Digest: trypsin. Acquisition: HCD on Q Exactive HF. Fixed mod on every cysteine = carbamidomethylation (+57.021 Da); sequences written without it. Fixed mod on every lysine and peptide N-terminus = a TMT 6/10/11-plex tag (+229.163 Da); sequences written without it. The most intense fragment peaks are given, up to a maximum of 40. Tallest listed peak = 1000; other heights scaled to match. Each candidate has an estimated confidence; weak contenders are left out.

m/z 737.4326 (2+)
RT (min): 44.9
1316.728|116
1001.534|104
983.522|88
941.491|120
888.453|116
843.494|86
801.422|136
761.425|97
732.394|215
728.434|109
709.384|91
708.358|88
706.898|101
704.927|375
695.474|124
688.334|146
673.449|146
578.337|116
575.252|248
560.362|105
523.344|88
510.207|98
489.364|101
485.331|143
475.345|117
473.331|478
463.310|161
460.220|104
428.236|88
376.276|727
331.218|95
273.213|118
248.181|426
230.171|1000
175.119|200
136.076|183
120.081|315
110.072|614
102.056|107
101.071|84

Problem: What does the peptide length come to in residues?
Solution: It contains 9 residues.

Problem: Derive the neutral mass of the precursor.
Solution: With 1.00728 as the proton mass, (m/z − 1.00728) × 2 = 1472.851 Da.

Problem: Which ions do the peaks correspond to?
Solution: y1 (376.276), y2 (473.331), y4 (673.449), b2 (460.220), b3 (575.252), b4 (688.334), b5 (801.422), b6 (888.453), b7 (1001.534), b7-H2O (983.522), precursor-H2O²⁺ (728.434), whole tag (230.171)

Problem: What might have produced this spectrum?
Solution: DN[Deamidated]DLISLPK (probable, 95%)